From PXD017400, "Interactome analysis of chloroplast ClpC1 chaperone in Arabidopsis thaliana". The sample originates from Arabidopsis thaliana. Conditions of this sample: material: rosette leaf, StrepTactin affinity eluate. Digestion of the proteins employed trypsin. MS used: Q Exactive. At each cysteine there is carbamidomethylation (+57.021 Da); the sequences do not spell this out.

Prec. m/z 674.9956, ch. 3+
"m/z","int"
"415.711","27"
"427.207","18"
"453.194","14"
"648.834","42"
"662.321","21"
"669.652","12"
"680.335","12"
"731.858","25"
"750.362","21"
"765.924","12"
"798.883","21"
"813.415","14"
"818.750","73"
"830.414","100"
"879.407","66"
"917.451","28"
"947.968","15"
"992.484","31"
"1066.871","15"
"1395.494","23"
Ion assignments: 662.321 [y6] | 830.414 [y8] | 415.711 [y8 2+] | 917.451 [y9] | 798.883 [y15 2+] | 427.207 [b4] | 750.362 [b7] | 879.407 [b8] | 992.484 [b9] | 453.194 [internal-PPEE]
Rank 1: AFAHPPEELNSPASHFSGK - probable
Chemical formula: C91H131N25O28
Precursor mass error: +2.7 ppm
Explained intensity: 59%
Backbone bonds with an ion: 7 of 18
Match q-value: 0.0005
Residues whose order the peaks leave open: A1-H4, P5-E7, P12-A13, S14-K19